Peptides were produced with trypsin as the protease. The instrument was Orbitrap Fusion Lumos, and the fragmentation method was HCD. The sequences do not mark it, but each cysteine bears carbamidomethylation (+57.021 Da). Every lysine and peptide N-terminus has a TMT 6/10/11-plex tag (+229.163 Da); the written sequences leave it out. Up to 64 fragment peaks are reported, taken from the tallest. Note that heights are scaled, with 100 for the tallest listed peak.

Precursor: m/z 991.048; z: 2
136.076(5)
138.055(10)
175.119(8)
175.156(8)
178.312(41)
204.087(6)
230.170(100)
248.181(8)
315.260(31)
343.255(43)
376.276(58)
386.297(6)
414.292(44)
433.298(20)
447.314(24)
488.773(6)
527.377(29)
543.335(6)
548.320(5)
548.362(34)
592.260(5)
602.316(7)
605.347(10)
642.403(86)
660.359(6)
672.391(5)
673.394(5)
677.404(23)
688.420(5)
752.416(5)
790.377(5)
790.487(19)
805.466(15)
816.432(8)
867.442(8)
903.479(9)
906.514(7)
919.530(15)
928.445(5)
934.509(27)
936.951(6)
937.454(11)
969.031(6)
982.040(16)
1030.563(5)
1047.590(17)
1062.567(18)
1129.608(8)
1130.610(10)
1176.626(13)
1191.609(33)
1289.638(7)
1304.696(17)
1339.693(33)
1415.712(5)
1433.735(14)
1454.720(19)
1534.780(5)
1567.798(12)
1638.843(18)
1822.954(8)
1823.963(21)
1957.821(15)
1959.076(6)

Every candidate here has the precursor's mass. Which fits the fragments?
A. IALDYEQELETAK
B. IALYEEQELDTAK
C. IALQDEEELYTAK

IALDYEQELETAK, option A. Series b and y, matched ions: 23 for A, 11 for B and 11 for C.

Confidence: confident
Peaks accounted for:
imm(Y)	136.076
intact tag	230.170
a1	315.260
b1	343.255
y1	376.276
a2	386.297
b2	414.292
y2	447.314
b3	527.377
y3	548.362
b4	642.403
y4	677.404
y5	790.487
b5	805.466
a6	906.514
y6	919.530
b6	934.509
precursor-18(2+)	982.040
y7-17	1030.563
y7	1047.590
b7	1062.567
y8	1176.626
b8	1191.609
b9	1304.696
y9	1339.693
b10	1433.735
y10	1454.720
b11	1534.780
y11	1567.798
y12	1638.843